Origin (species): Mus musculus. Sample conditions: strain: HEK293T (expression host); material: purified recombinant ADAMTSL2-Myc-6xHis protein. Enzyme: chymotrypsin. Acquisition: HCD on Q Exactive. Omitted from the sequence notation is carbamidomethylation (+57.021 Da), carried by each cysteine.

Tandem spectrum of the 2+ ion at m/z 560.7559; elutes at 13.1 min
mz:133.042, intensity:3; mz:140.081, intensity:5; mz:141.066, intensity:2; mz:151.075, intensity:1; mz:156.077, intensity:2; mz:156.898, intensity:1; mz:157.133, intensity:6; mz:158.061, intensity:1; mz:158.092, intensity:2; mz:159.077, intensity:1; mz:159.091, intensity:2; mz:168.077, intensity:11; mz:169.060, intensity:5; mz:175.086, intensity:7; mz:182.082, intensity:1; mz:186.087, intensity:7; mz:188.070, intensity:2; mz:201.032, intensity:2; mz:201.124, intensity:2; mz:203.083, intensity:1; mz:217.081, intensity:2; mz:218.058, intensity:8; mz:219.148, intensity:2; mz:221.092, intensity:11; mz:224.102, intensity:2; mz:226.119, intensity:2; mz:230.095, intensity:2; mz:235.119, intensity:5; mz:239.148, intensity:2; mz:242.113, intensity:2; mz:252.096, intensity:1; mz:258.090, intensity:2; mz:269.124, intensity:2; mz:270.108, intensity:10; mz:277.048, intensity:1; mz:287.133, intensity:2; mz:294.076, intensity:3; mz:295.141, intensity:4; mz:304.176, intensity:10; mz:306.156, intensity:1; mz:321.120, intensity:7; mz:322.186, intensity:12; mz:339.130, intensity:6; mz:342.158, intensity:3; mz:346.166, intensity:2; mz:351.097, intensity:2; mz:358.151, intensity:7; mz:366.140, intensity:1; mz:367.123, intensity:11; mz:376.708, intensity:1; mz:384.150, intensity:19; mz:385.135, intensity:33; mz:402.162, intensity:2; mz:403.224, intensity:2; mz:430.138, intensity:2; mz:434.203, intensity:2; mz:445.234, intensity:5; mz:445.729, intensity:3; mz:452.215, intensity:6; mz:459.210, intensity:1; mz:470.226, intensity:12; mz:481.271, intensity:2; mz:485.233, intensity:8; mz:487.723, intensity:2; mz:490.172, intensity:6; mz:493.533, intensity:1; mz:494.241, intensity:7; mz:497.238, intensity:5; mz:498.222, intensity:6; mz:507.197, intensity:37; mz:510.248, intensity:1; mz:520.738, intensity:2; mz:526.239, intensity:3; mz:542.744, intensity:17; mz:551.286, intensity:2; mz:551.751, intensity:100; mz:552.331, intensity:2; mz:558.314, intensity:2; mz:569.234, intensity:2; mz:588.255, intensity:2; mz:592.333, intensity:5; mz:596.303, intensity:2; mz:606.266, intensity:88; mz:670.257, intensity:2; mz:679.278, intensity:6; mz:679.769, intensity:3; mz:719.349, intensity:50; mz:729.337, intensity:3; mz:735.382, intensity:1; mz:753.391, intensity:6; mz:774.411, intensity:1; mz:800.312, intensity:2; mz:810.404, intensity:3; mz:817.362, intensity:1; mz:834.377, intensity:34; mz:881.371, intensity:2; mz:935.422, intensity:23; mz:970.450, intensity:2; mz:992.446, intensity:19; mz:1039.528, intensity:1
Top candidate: QGTDIVRGCD
Confidence: firm, 99%
Theoretical neutral mass: 1119.4979 Da | Mass error: -0.6 ppm | Cleavages seen: 9 of 9 | Precursor neutral mass: 1119.497 Da
Fragment assignments:
133.042 → imm(C(cam))
141.066 → internal GT-18
158.092 → a2
159.077 → internal GT
168.077 → b2-18
169.060 → b2-17
186.087 → b2
217.081 → internal TD
218.058 → internal GC
269.124 → b3-18
270.108 → b3-17
287.133 → b3
294.076 → y2
351.097 → y3
376.708 → b7-18^2
384.150 → b4-18
385.135 → b4-17
402.162 → b4
459.210 → y8-18^2
485.233 → b9-18^2
487.723 → y9-18^2
490.172 → y4-17
494.241 → b9^2
497.238 → b5-18
498.222 → b5-17
507.197 → y4
551.751 → parent-18^2
588.255 → y5-18
596.303 → b6-18
606.266 → y5
719.349 → y6
753.391 → b7-17
810.404 → b8-17
834.377 → y7
935.422 → y8
992.446 → y9